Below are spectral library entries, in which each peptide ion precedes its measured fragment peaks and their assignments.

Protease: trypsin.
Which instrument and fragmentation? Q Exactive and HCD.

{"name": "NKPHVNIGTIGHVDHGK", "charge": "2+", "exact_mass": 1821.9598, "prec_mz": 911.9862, "productMz": [790.918, 903.479, 341.193, 902.984, 1247.650, 1020.522, 781.912, 235.119, 859.393, 1482.782, 1346.719, 1580.830, 749.366, 456.219, 576.324, 810.428, 848.437, 1133.609, 226.119, 129.100, 803.452, 477.257, 742.393, 334.187, 209.092, 854.966, 847.938, 838.927, 1240.650, 894.483, 561.317, 707.373, 285.134, 559.297, 862.459, 1074.603, 555.287, 1367.771, 894.967, 448.230, 1522.713, 1132.589, 690.365, 243.146, 1268.687, 692.351, 323.183, 1433.653, 195.085, 726.868, 689.355, 963.506, 204.132, 1011.421, 796.426, 1465.770, 860.410, 786.425, 1131.634, 1229.638, 175.117, 460.231, 673.861, 806.866], "rel_int": [999, 364, 268, 202, 191, 182, 174, 166, 140, 121, 114, 103, 102, 100, 99, 83, 71, 70, 68, 67, 64, 64, 63, 62, 60, 56, 55, 52, 51, 50, 46, 41, 40, 40, 40, 40, 39, 38, 37, 37, 36, 35, 34, 33, 33, 32, 31, 30, 29, 28, 27, 26, 26, 26, 25, 24, 24, 24, 21, 20, 20, 20, 20, 19], "annotation": ["y15^2", "precursor-17^2", "y3", "precursor-18^2", "y12", "y10", "y15-18^2", "int PH", "", "b14", "y13", "y15", "y7", "y4", "b5", "b15^2", "", "y11", "b2-17", "y1-18", "b7", "b4", "y14^2", "int PHV", "", "y16^2", "", "b16^2", "", "", "int PHVNI", "", "", "b5-17", "y8", "b10", "y5", "b13", "", "int PHVN", "", "", "b6", "b2", "b12", "y6", "y3-18", "", "int GH", "", "", "y9", "y2", "", "", "b14-17", "", "b7-17", "b11", "y12-18", "", "b4-17", "y13^2", ""]}
Probability: 99%